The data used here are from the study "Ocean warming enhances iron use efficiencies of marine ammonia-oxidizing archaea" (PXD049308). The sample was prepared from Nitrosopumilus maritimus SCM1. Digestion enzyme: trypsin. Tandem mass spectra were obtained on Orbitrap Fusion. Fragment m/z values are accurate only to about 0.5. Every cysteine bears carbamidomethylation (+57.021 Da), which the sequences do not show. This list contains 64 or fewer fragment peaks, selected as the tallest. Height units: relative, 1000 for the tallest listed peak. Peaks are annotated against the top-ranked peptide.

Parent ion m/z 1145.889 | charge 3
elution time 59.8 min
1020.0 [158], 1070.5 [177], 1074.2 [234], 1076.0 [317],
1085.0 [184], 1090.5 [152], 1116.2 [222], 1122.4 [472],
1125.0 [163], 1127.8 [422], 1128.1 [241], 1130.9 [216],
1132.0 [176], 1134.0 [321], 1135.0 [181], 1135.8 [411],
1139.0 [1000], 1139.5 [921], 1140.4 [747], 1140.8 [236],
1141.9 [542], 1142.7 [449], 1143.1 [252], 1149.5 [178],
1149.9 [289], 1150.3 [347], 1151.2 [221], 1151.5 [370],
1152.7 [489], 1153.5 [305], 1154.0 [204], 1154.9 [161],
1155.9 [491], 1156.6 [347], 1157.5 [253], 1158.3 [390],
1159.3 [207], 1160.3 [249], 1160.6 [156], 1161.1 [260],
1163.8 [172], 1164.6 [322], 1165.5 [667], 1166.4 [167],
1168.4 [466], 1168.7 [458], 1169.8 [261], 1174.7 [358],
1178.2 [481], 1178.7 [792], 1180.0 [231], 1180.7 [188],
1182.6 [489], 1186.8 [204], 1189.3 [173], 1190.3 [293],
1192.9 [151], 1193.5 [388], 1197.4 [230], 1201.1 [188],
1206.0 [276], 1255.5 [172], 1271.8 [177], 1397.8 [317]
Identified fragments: no ion series assigned
Proposed peptide: NPFEEVNANNLDDDEILDFWIKPEGIFNK (confidence 0.60); or another sequence or form (confidence 0.40)
Observed mass: 3434.645 Da